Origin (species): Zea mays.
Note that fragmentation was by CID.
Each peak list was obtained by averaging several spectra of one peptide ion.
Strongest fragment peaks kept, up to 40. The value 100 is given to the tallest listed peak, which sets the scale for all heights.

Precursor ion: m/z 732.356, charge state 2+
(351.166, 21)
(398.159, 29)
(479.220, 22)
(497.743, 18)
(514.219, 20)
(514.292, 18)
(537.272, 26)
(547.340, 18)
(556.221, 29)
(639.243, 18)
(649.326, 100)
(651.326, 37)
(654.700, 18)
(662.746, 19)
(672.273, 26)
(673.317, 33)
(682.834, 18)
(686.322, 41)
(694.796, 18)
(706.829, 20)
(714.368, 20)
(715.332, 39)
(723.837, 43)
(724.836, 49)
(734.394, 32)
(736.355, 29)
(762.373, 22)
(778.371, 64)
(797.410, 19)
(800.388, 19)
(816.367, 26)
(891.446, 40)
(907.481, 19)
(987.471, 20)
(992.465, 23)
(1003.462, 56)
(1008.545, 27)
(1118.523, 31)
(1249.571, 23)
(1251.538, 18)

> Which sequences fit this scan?
TLDNELEAVQGM[Oxidation]K
Probability correct: 99%
Alternative assignments: nothing close

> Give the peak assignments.
351.166,y3
479.220,y4
649.326,y6
778.371,y7
891.446,y8
1249.571,y11
686.322,b6
514.292,y5-CH4SO
714.368,y7-CH4SO
1003.462,y9-NH3
673.317,y12-NH3(2+)
556.221,b5-NH3
723.837,prec-NH3(2+)

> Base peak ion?
That's y6 at m/z 649.326, in other words the last 6 residues (AVQGMK), charge 1+.

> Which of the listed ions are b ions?
b6.

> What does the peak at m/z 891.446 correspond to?
That peak, m/z 891.446, is y8: the last 8 residues (LEAVQGMK), charge 1+.

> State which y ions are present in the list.
y3, y4, y6, y7, y8 and y11.